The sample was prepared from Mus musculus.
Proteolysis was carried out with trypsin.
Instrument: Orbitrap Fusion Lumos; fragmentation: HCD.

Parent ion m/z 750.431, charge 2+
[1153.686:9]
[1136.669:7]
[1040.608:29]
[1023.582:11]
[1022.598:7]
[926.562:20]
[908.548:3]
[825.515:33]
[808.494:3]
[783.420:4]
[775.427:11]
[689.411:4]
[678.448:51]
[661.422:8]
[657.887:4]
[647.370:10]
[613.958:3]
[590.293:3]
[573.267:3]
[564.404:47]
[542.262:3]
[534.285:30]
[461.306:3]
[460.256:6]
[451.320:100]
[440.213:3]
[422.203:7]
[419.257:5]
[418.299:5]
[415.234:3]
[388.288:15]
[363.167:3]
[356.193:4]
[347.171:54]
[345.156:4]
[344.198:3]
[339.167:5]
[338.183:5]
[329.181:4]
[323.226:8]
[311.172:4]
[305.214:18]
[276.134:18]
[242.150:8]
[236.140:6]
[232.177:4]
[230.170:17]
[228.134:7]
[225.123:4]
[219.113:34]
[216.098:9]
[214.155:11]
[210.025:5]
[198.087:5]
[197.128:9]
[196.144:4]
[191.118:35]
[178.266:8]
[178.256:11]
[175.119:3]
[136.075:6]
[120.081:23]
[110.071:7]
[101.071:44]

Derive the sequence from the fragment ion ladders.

Precursor m/z 750.431 at 2+ works out to 1498.847 Da neutral mass.

Here is the y series, read from the C-terminus and starting from water plus a proton (19.018):
y1 451.320: +432.302 = K(+304.21)
y2 564.404: +113.084 = L/I
y3 678.448: +114.044 = N
y4 825.515: +147.067 = F
y5 926.562: +101.047 = T
y6 1040.608: +114.046 = N
y7 1153.686: +113.078 = L/I
Last y ion to MH+: 346.17 = a stretch of undetermined residues

Stepping through the b ions from the N-terminus, beginning from a proton (1.007):
b2 219.113: +218.106 = maybe A + F; order not shown
b3 347.171: +128.058 = Q
b4 460.256: +113.085 = L/I

Reading, N- to C-terminus: {218.106}QLNTFNLK(tmtpro) (unresolved stretches are given as masses). Read L as L or I.

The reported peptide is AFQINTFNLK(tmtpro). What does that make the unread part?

- AF: calculated 218.106, observed 218.106
Whole peptide: calculated 1498.847 Da, measured 1498.847.

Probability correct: 0.99
Fragment matches:
* 451.32 = y(1)+
* 564.40 = y(2)+
* 678.45 = y(3)+
* 825.52 = y(4)+
* 926.56 = y(5)+
* 1040.61 = y(6)+
* 1153.69 = y(7)+
* 219.11 = b(2)+
* 347.17 = b(3)+
* 460.26 = b(4)+
* 661.42 = y(3)-NH3+
* 808.49 = y(4)-NH3+
* 908.55 = y(5)-H2O+
* 1022.60 = y(6)-H2O+
* 1023.58 = y(6)-NH3+
* 1136.67 = y(7)-NH3+
* 191.12 = a(2)+
* 198.09 = internal NT-H2O
* 214.16 = internal QI-CO
* 216.10 = internal NT
* 228.13 = internal IN
* 242.15 = internal QI
* 276.13 = internal FQ
* 311.17 = internal INT-H2O
* 329.18 = internal INT
* 345.16 = internal NTF-H2O
* 356.19 = internal QIN
* 363.17 = internal NTF
* 101.07 = Q immonium
* 120.08 = F immonium
* 305.21 = whole tag